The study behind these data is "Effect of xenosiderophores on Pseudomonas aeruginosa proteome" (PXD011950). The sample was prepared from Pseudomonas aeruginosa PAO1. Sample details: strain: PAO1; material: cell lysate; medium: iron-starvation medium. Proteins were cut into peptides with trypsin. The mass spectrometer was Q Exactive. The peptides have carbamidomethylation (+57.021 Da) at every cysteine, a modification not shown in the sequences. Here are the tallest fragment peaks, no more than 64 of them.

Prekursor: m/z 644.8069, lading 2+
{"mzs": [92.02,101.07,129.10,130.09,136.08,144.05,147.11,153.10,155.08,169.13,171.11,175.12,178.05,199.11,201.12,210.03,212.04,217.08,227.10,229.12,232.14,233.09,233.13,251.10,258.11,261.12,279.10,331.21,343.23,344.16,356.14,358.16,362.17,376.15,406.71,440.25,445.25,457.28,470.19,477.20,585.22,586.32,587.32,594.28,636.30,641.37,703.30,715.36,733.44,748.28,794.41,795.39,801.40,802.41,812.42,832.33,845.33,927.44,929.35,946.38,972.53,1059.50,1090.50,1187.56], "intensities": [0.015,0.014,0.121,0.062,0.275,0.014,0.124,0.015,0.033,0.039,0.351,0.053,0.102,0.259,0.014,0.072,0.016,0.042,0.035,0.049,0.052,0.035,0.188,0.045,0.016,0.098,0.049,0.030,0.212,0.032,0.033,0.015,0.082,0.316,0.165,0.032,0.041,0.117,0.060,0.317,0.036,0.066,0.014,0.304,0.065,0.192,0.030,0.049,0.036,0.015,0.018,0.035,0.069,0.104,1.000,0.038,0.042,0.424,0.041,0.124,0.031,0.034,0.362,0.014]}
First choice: TPYDPEENPVK
Assignment confidence: 0.99
Modified residues: none | Theoretical neutral mass: 1287.5983 Da | Precursor mass error: +0.7 ppm | Bonds covered: 9 of 10 | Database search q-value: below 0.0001 | Protein match: Type VI secretion system contractile sheath large subunit (PA1658, Q9I367) | Protein positions: 246-256 | Measured neutral mass: 1287.599 Da | Residues the ladder does not order: P9-V10
Annotated peaks: 129.10 (y1-H2O), 130.09 (y1-NH3), 136.08 (imm. Y), 147.11 (y1), 171.11 (a2), 199.11 (b2), 227.10 (internal PE), 233.13 (internal PY-CO), 251.10 (internal YD-CO), 261.12 (internal PY), 279.10 (internal YD), 343.23 (y3), 344.16 (b3-H2O), 356.14 (internal PEE), 362.17 (b3), 376.15 (internal PYD), 406.71 (y7++), 440.25 (y4-NH3), 457.28 (y4), 470.19 (internal PEEN), 477.20 (b4), 586.32 (y5), 594.28 (y10++), 703.30 (b6), 715.36 (y6), 794.41 (y7-H2O), 795.39 (y7-NH3), 812.42 (y7), 832.33 (b7), 927.44 (y8), 929.35 (b8-NH3), 946.38 (b8), 1090.50 (y9), 1187.56 (y10)